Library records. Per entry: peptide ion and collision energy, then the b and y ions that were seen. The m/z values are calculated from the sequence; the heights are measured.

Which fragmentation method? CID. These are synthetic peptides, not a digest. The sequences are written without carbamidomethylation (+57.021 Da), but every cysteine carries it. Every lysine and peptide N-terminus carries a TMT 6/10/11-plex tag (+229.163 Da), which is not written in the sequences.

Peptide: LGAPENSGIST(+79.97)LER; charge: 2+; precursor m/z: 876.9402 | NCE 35
'304.162' '12.0' y2
'343.254' '52.0' b1
'400.276' '41.0' b2
'417.246' '51.0' y3
'428.202' '8.0' y7++
'471.313' '81.0' b3
'528.740' '3.0' y9++
'568.366' '3.0' b4
'593.261' '8.0' y10++
'598.260' '9.0' y4
'641.787' '42.0' y11++
'677.306' '14.0' y12++
'685.292' '13.0' y5
'697.408' '60.0' b5
'705.817' '17.0' y13++
'798.376' '52.0' y6
'811.451' '46.0' b6
'855.397' '100.0' y7
'898.483' '26.0' b7
'942.429' '16.0' y8
'955.505' '14.0' b8
'1056.472' '15.0' y9
'1068.589' '46.0' b9
'1155.621' '22.0' b10
'1185.515' '27.0' y10
'1282.568' '53.0' y11
'1336.635' '4.0' b11
'1353.605' '8.0' y12
'1410.626' '37.0' y13
'1449.719' '2.0' b12
'1578.761' '37.0' b13

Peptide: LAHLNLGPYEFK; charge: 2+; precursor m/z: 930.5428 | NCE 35
'343.254' '22.0' b1
'376.276' '55.0' y1
'414.291' '29.0' b2
'446.284' '11.0' b6++
'485.266' '2.0' y6++
'523.344' '36.0' y2
'541.808' '3.0' y7++
'551.350' '35.0' b3
'604.853' '1.0' b9++
'652.387' '14.0' y3
'655.371' '5.0' y9++
'664.434' '47.0' b4
'669.374' '5.0' b10++
'723.901' '6.0' y10++
'742.909' '1.0' b11++
'759.419' '8.0' y11++
'778.477' '49.0' b5
'815.450' '16.0' y4
'891.561' '71.0' b6
'912.503' '82.0' y5
'948.583' '21.0' b7
'969.524' '100.0' y6
'1045.636' '3.0' b8
'1082.608' '30.0' y7
'1196.651' '68.0' y8
'1208.699' '7.0' b9
'1309.735' '24.0' y9
'1337.741' '22.0' b10
'1446.794' '18.0' y10
'1484.810' '18.0' b11
'1517.831' '19.0' y11

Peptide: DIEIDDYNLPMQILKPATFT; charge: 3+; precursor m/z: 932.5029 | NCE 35
'536.271' '15.0' y5
'738.428' '2.0' y11++
'893.529' '4.0' y6
'1006.613' '3.0' y7
'1130.619' '100.0' b15++
'1214.664' '4.0' b17++
'1265.187' '1.0' b18++
'1320.652' '4.0' b9